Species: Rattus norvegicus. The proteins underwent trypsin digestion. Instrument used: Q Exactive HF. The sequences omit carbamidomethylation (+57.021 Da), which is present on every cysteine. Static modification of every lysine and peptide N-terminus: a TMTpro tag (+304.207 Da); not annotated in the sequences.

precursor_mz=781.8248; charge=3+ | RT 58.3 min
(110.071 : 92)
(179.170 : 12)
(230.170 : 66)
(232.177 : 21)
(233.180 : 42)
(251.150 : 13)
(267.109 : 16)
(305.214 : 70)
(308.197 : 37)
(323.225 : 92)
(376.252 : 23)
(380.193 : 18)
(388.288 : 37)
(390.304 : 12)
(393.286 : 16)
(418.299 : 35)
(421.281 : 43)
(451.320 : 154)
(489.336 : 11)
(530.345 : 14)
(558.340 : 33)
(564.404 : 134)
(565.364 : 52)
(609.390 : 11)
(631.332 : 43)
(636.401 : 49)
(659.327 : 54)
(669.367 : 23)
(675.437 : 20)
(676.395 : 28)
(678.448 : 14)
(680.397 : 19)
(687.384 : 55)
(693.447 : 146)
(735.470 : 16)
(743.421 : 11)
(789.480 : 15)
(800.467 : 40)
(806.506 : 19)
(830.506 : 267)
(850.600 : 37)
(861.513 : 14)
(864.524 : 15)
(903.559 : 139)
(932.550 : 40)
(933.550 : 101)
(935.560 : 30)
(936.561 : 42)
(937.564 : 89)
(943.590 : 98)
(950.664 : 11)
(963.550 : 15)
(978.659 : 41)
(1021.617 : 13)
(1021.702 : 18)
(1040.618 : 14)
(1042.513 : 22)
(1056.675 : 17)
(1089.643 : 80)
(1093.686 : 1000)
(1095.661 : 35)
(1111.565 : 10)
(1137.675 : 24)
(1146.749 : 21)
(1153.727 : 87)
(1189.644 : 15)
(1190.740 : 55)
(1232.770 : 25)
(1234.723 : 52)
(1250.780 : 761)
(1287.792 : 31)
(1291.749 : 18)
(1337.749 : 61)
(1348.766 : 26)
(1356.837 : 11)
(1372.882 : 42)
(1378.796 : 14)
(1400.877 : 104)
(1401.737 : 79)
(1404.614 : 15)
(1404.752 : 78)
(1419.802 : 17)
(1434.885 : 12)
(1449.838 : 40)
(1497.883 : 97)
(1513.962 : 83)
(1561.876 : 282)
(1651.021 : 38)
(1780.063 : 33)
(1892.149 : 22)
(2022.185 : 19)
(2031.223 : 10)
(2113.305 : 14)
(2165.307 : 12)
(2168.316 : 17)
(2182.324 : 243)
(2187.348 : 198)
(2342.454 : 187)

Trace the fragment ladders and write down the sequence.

For precursor m/z 781.8248 and charge 3+: neutral mass 2342.453 Da.

The y-ion series, read from the C-terminus, with a start of 19.018 (water plus a proton):
y1 451.320: +432.302 = K(+304.21)
y2 564.404: +113.084 = L/I
y3 693.447: +129.043 = E
y4 830.506: +137.059 = H
y5 943.590: +113.084 = L/I
y6 1056.675: +113.085 = L/I
y7 1153.727: +97.052 = P
y8 1250.780: +97.053 = P
Step from the final y ion to the whole peptide (MH+): 1092.68 = unidentified residues

b series | from N-terminus | start H+ (1.007):
b1 418.299: +417.292 = L/I with the terminal +304.21
b2 850.600: +432.301 = K(+304.21)
b3 978.659: +128.059 = Q
b4 1093.686: +115.027 = D
b5 1190.740: +97.054 = P
b6 1287.792: +97.052 = P
b7 1400.877: +113.085 = L/I
b8 1513.962: +113.085 = L/I
b9 1651.021: +137.059 = H
b10 1780.063: +129.042 = E
The gap from the last b ion to the whole peptide (MH+, less water) is 545.39, which corresponds to tentatively K(+304.21) + L/I, order unknown

LKQDPPIIHELK, calculated mass 2342.451 Da, is the peptide that was matched. The steps do not tell L from I, so the letters chosen there are not shown by the ladders.

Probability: 0.99
Peak identities: 451.320: y1; 564.404: y2; 693.447: y3; 830.506: y4; 943.590: y5; 1056.675: y6; 1153.727: y7; 1250.780: y8; 418.299: b1; 850.600: b2; 978.659: b3; 1093.686: b4; 1190.740: b5; 1287.792: b6; 1400.877: b7; 1513.962: b8; 1651.021: b9; 1780.063: b10; 675.437: y3-H2O; 1232.770: y8-H2O; 390.304: a1; 950.664: a3; 1372.882: a7; 251.150: int. IH; 267.109: int. HE; 308.197: int. PPI; 380.193: int. IHE; 421.281: int. PPII; 558.340: int. PPIIH; 676.395: int. KQD; 687.384: int. PPIIHE; 110.071: imm H; 305.214: intact tag